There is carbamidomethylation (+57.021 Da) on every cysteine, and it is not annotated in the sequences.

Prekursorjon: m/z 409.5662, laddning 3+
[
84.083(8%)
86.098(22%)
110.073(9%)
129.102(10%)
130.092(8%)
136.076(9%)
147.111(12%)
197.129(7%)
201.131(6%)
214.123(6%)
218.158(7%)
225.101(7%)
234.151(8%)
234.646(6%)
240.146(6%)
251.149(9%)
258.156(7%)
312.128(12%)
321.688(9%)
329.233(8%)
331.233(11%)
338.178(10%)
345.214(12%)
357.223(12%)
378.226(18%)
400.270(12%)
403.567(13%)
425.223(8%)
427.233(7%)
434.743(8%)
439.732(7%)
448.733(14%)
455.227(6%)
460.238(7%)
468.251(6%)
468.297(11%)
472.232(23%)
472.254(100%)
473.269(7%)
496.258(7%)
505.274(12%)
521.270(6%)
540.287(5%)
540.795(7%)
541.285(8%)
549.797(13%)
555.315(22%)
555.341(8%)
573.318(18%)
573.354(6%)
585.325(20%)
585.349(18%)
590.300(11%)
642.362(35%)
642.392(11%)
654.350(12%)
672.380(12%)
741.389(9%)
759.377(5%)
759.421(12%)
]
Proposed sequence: RTVDLSSHLAK 0.99
Mods: none
Monoisotopic mass: 1225.6779 Da
Mass error: -0.9 ppm
Explained intensity: 60%
Protein: Dolichyl-diphosphooligosaccharide--protein glycosyltransferase subunit 1 (RPN1, P04843)
Location: 38-48
Observed mass: 1225.677 Da
Peak assignments: y1 = 147.111, y3 = 331.233, y4 = 468.297, y4++ = 234.646, y5 = 555.315, y6 = 642.362, y6++ = 321.688, y7++ = 378.226, b2 = 258.156, b3 = 357.223, b4 = 472.254, b5 = 585.325, b6 = 672.380, b8++ = 448.733, b9++ = 505.274, b10++ = 540.795, y1-H2O = 129.102, y8-NH3++ = 427.233, b2-H2O = 240.146, b4-NH3 = 455.227, b6-H2O = 654.350, b7-H2O = 741.389, b8-H2O++ = 439.732, a3 = 329.233, p-H2O+++ = 403.567, internal-SH = 225.101, internal-HL = 251.149, imm L/I = 86.098, imm H = 110.073

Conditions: Biological source: Homo sapiens. Sample conditions: strain: TIG-120; material: dermal fibroblast cells. Digestion of the proteins employed trypsin. Spectra from TripleTOF 5600.